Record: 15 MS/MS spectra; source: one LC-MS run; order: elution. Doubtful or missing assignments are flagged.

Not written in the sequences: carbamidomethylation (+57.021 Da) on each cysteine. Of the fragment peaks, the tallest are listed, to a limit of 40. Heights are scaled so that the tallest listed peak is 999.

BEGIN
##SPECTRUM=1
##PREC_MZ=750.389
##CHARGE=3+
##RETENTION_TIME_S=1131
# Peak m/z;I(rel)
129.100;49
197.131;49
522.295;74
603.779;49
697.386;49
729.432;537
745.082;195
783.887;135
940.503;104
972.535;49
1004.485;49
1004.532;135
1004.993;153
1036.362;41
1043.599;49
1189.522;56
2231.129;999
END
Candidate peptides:
1. QLEQAIHEQEAKDPSVATVR, probability 60%
Peak identities: y7 = 729.432 | y9 = 972.535 | y10 = 1043.599 | y10^2 = 522.295 | y14^2 = 783.887 | y18^2 = 1004.485 | b10^2 = 603.779 | b10-17 = 1189.522

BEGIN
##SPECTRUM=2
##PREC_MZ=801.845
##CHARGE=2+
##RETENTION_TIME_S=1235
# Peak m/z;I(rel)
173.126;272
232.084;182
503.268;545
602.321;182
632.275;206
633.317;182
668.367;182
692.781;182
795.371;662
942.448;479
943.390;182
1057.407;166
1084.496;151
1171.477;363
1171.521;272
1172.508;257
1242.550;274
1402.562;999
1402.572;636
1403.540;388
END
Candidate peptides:
1. TVCANDFYEEQAR, probability 90%
PTMs: only the fixed ones
Peak identities: y4 = 503.268 | y6 = 795.371 | y7 = 942.448 | y9 = 1171.521 | y10 = 1242.550 | y11 = 1402.572 | y11-18^2 = 692.781 | a2 = 173.126

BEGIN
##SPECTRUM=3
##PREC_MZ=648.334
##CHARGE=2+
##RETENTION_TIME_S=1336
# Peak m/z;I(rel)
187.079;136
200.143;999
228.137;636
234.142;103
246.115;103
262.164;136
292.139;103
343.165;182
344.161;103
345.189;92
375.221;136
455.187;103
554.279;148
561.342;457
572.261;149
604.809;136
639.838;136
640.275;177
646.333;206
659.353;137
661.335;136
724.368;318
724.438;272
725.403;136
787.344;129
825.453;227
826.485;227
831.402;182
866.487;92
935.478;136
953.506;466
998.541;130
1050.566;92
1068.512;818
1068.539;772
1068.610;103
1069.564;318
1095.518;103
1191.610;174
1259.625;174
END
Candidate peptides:
1. NLDQTYSVISR, probability 99%
PTMs: none
Protein: Dynamin family protein (T265_04985, A0A075AFT5)
Peak identities: y5 = 561.342 | y7 = 825.453 | y8 = 953.506 | y9 = 1068.539 | b2 = 228.137 | b3 = 343.165 | b5 = 572.261 | a2 = 200.143

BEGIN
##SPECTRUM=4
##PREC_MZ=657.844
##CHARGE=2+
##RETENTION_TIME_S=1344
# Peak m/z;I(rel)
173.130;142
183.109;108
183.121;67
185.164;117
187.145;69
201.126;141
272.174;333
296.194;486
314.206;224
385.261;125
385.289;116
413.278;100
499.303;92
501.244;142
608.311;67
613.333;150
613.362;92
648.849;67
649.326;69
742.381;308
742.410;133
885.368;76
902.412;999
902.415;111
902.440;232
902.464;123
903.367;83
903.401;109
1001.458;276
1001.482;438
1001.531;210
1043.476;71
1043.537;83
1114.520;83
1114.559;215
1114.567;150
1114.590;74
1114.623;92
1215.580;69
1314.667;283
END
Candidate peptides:
1. VTLVCENNLPR, probability 99%
PTMs: only the fixed ones
Peak identities: y2 = 272.174 | y3 = 385.261 | y4 = 499.303 | y5 = 613.333 | y6 = 742.381 | y7 = 902.415 | y8 = 1001.482 | y8^2 = 501.244 | y9 = 1114.567 | y10^2 = 608.311 | b2 = 201.126 | b3 = 314.206 | b4 = 413.278 | b9 = 1043.537 | b3-18 = 296.194 | a2 = 173.130 | precursor-18^2 = 648.849 | precursor-17^2 = 649.326

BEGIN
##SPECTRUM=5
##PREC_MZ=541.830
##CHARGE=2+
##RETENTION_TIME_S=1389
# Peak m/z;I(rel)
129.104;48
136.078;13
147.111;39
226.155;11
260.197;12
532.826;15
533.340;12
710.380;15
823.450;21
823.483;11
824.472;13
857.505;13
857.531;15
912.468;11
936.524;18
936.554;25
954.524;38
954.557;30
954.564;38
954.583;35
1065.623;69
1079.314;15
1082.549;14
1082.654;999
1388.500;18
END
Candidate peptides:
1. KPGNLEALLK, probability 90%
PTMs: none
Protein: Serpin domain-containing protein (T265_11935, A0A074YX56)
Peak identities: y1 = 147.111 | y2 = 260.197 | y8 = 857.505 | y9 = 954.564 | b2 = 226.155 | b7 = 710.380 | b8 = 823.483 | b9 = 936.554 | precursor-18^2 = 532.826 | precursor = 1082.654

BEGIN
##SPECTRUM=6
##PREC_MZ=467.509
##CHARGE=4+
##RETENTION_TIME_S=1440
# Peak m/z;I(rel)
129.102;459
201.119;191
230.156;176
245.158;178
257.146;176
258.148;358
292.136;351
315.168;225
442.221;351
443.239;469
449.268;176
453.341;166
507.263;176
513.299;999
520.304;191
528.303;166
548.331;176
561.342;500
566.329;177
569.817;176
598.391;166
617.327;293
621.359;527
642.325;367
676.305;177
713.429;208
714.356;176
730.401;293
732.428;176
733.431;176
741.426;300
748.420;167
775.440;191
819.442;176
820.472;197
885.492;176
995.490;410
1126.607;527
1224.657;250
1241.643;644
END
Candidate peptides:
1. VKGEVLDLQHGQQFLR, probability 90%
PTMs: none
Protein: L-lactate dehydrogenase (T265_09045, A0A075A688)
Peak identities: y6 = 748.420 | y7^2 = 443.239 | y8^2 = 507.263 | y9 = 1126.607 | y10 = 1241.643 | b5 = 513.299 | b7 = 741.426 | KGE internal = 315.168

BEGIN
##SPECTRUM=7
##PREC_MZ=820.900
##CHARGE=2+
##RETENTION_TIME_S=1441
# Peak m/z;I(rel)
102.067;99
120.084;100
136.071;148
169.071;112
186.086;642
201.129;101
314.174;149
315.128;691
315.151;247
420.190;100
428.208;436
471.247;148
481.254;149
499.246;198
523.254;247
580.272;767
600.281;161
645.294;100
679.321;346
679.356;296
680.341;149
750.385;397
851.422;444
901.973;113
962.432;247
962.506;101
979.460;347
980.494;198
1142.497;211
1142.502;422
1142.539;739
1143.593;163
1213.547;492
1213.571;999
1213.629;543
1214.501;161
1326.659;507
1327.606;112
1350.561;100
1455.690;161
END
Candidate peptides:
1. NAEIAYQTAVGDNFK, probability 99%
PTMs: none
Protein: F-actin-capping protein subunit alpha (T265_03906, A0A075A1K5)
Peak identities: y4 = 523.254 | y5 = 580.272 | y7 = 750.385 | y8 = 851.422 | y9 = 979.460 | y10 = 1142.539 | y11 = 1213.571 | y12 = 1326.659 | y13 = 1455.690 | b2 = 186.086 | b3 = 315.128 | b4 = 428.208 | b5 = 499.246 | b9 = 962.432 | b6-17 = 645.294 | imm(F) = 120.084

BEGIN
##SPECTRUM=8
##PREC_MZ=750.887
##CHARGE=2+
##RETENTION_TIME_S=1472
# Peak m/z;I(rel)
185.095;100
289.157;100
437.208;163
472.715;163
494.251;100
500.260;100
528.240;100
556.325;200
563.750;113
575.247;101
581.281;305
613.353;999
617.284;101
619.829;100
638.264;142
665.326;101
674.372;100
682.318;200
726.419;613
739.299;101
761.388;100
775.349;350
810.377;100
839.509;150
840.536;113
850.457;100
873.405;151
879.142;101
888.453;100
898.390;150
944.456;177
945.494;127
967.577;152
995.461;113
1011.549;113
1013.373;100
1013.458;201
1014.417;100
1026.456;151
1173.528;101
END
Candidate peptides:
1. DTSTEQLLGPVANR, probability 90%
PTMs: none
Protein: Uncharacterized protein (X801_01863, A0A1S8X687)
Peak identities: y2 = 289.157 | y5 = 556.325 | y6 = 613.353 | y7 = 726.419 | y8 = 839.509 | y9 = 967.577 | b7 = 775.349

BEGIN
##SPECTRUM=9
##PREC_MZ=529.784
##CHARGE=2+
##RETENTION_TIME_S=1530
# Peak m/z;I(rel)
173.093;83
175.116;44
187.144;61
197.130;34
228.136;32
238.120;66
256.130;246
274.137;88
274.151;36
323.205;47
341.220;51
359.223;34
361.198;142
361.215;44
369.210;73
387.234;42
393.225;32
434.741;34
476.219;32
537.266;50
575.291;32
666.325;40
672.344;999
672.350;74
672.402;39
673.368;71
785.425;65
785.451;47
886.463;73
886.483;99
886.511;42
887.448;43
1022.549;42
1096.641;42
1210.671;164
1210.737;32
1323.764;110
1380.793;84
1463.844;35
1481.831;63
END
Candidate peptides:
1. ATTLPVDWR, probability 99%
PTMs: none
Peak identities: y1 = 175.116 | y2 = 361.198 | y3 = 476.219 | y4 = 575.291 | y5 = 672.344 | y6 = 785.425 | y6^2 = 393.225 | y7 = 886.483 | b2 = 173.093 | b3 = 274.137 | y7-18^2 = 434.741 | b3-18 = 256.130 | b4-18 = 369.210

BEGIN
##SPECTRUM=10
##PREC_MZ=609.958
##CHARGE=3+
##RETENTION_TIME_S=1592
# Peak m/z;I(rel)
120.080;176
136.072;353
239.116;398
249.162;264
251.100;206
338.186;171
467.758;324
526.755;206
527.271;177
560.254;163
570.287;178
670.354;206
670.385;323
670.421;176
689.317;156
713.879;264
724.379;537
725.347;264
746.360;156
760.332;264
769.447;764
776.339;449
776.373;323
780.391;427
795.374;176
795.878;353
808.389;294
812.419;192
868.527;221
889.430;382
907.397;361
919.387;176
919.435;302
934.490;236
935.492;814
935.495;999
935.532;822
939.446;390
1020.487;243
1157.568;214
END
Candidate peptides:
1. THVFWHMLSVGNEDR, probability 90%
PTMs: none
Protein: C2 domain-containing protein (T265_03149, A0A075A497)
Peak identities: y6 = 689.317 | y7 = 776.339 | y8 = 889.430 | y9 = 1020.487 | y13^2 = 795.374 | b2 = 239.116 | b3 = 338.186 | b6 = 808.389 | b7 = 939.446 | b8^2 = 526.755 | b9^2 = 570.287 | a6 = 780.391 | imm(F) = 120.080

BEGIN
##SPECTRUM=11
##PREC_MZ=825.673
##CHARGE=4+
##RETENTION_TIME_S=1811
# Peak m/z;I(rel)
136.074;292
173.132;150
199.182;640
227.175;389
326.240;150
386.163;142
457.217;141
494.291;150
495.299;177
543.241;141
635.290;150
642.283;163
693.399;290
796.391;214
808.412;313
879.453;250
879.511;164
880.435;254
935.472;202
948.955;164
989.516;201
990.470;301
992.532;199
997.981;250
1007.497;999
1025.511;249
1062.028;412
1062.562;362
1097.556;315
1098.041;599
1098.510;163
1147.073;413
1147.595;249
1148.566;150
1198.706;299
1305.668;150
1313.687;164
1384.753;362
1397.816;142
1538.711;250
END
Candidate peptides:
1. ILVSLVQGNRDESTHVDMQAVQADAQALYK, probability 90%
PTMs: none
Peak identities: y4 = 494.291 | y6 = 693.399 | y7 = 808.412 | y8 = 879.453 | y9 = 1007.497 | y12 = 1305.668 | b2 = 227.175 | b3 = 326.240 | b18^2 = 997.981 | b19^2 = 1062.028 | b20^2 = 1097.556 | b21^2 = 1147.073 | y9-18 = 989.516 | y9-17 = 990.470 | a2 = 199.182 | QADA internal = 386.163 | imm(Y) = 136.074

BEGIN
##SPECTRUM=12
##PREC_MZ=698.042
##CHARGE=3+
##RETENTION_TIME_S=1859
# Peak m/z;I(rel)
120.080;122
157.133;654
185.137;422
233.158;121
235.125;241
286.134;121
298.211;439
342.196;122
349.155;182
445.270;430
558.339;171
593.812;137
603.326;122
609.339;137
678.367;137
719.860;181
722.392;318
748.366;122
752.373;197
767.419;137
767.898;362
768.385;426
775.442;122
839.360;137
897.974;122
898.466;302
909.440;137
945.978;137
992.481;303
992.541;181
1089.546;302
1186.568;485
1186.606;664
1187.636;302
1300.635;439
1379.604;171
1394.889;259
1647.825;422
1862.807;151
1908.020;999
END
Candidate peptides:
1. ALLFIPHNPPPQLTGDFSK, probability 90%
PTMs: none
Peak identities: y10 = 1089.546 | y11 = 1186.606 | y11^2 = 593.812 | y12 = 1300.635 | y14^2 = 767.898 | y15 = 1647.825 | y16^2 = 897.974 | y17 = 1908.020 | b3 = 298.211 | y17-17^2 = 945.978 | a2 = 157.133 | imm(F) = 120.080

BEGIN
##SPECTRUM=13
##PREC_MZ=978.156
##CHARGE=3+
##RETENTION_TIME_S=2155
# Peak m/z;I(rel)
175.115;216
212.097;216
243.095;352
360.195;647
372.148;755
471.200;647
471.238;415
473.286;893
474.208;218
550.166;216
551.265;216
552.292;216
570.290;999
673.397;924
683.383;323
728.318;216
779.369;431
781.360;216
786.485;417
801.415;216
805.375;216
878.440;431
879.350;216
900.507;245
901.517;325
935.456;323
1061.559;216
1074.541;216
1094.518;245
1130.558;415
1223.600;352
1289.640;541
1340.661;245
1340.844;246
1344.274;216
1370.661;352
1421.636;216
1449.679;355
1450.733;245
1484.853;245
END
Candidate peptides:
1. (+42.01)-AEEVVLKPGEEFLCTQCNLSLIGQR, probability 90%
PTMs: acetylation on the N-terminus
Protein: LIM zinc-binding domain-containing protein (T265_11274, A0A074YZJ7)
Peak identities: y1 = 175.115 | y3 = 360.195 | y4 = 473.286 | y6 = 673.397 | y7 = 786.485 | y8 = 900.507 | y11 = 1289.640 | y12 = 1449.679 | b2 = 243.095 | b4 = 471.200 | b11 = 1223.600 | b12 = 1370.661 | CTQC internal = 550.166

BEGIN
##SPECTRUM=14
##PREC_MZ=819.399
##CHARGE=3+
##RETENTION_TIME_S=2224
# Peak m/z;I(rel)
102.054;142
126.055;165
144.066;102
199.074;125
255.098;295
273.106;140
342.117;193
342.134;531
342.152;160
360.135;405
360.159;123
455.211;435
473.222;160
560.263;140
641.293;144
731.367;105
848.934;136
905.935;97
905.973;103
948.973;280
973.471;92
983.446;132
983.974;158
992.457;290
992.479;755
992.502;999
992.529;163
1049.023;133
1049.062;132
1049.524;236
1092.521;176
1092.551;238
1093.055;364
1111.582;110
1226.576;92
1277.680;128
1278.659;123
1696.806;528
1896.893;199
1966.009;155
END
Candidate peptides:
1. (+42.01)-TESISSIIEEVDKLNDNHQDK, probability 90%
PTMs: acetylation on the N-terminus
Protein: Regulator of microtubule dynamics protein 1 (T265_02268, A0A074ZZQ7)
Peak identities: y5 = 641.293 | y8 = 983.446 | y10 = 1226.576 | y14 = 1696.806 | y16 = 1896.893 | y16^2 = 948.973 | y17^2 = 992.479 | y18^2 = 1049.023 | y19^2 = 1092.551 | b1 = 144.066 | b2 = 273.106 | b3 = 360.135 | b4 = 473.222 | b5 = 560.263 | y17-17^2 = 983.974 | b2-18 = 255.098 | b3-18 = 342.134 | b4-18 = 455.211 | imm(E) = 102.054 | y18^2 13C = 1049.524 | y19^2 13C = 1093.055

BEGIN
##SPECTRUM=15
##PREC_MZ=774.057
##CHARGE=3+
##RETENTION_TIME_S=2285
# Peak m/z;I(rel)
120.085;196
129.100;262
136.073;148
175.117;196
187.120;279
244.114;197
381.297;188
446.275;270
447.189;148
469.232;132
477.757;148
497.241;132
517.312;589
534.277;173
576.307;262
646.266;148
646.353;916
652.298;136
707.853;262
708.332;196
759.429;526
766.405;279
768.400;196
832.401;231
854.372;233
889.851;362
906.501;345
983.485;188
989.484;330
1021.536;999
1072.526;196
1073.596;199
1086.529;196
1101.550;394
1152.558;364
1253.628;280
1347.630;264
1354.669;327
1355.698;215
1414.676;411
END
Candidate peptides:
1. DVKPEHFLTTMDFLEAIASR, probability 99%
PTMs: none
Peak identities: y1 = 175.117 | y4 = 446.275 | y5 = 517.312 | y6 = 646.353 | y7 = 759.429 | y8 = 906.501 | y9 = 1021.536 | y10 = 1152.558 | y11 = 1253.628 | y12 = 1354.669 | y17^2 = 989.484 | b9^2 = 534.277 | b12 = 1414.676

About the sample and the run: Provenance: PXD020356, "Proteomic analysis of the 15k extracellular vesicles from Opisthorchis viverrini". Species of origin: Opisthorchis viverrini. Conditions of this sample: material: extracellular vesicles pelleting at 15,000 g (microvesicles); extract: EV cargo (luminal) proteins. The protein sample was treated with trypsin for digestion. The measurements were made on TripleTOF 6600.